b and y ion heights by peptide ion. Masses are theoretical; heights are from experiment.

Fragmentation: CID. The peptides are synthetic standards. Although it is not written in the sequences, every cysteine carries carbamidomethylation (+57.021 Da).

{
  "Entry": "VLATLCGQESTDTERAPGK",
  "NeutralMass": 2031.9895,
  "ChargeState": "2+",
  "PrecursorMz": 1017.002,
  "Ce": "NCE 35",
  "mz": [301.187, 372.224, 385.245, 487.749, 498.329, 528.325, 595.786, 657.368, 658.359, 659.815, 715.381, 758.416, 768.341, 824.883, 831.394, 843.439, 866.912, 873.442, 875.407, 910.926, 915.439, 943.949, 967.468, 972.482, 974.490, 1059.514, 1061.522, 1160.562, 1190.565, 1275.589, 1318.623, 1375.645, 1376.636, 1505.679, 1535.675, 1648.760, 1661.780, 1732.817, 1749.807, 1820.844, 1886.891],
  "rel": [15, 9, 10, 5, 10, 26, 5, 16, 6, 2, 4, 100, 16, 11, 4, 7, 10, 27, 45, 20, 6, 4, 7, 28, 27, 2, 65, 2, 32, 23, 5, 55, 39, 5, 46, 15, 13, 52, 6, 4, 1],
  "label": ["y3", "y4", "b4", "y9²⁺", "b5", "y5", "y11²⁺", "y6", "b6", "y12²⁺", "b7", "y7", "y14²⁺", "y15²⁺", "b15²⁺", "b8", "b16²⁺", "y8", "y16²⁺", "y17²⁺", "b17²⁺", "b18²⁺", "y18²⁺", "b9", "y9", "b10", "y10", "b11", "y11", "b12", "y12", "y13", "b13", "b14", "y14", "y15", "b15", "b16", "y16", "y17", "b18"]
}

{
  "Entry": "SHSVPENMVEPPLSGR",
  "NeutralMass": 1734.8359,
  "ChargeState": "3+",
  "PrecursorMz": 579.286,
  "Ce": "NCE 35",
  "mz": [232.140, 265.158, 312.130, 313.685, 319.172, 376.172, 378.206, 411.199, 427.740, 432.257, 441.692, 491.227, 493.260, 529.309, 550.282, 555.748, 604.274, 626.362, 637.294, 663.330, 709.343, 751.337, 752.859, 755.405, 756.380, 854.473, 882.377, 981.446, 1110.488],
  "rel": [3, 10, 2, 71, 6, 2, 12, 5, 17, 9, 25, 63, 5, 13, 2, 89, 4, 100, 2, 3, 3, 6, 4, 71, 25, 14, 26, 14, 21],
  "label": ["y2", "y5²⁺", "b3", "y6²⁺", "y3", "b7²⁺", "y7²⁺", "b4", "y8²⁺", "y4", "b8²⁺", "b9²⁺", "y9²⁺", "y5", "y10²⁺", "b10²⁺", "b11²⁺", "y6", "b6", "y12²⁺", "b13²⁺", "b7", "b14²⁺", "y7", "y14²⁺", "y8", "b8", "b9", "b10"]
}

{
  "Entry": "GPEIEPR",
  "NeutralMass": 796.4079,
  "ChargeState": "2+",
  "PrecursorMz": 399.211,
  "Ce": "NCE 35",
  "mz": [155.081, 175.119, 257.653, 272.172, 284.124, 322.174, 370.701, 514.298, 526.251, 623.304, 643.341],
  "rel": [32, 15, 1, 87, 65, 5, 21, 100, 13, 1, 48],
  "label": ["b2", "y1", "y4²⁺", "y2", "b3", "y5²⁺", "y6²⁺", "y4", "b5", "b6", "y5"]
}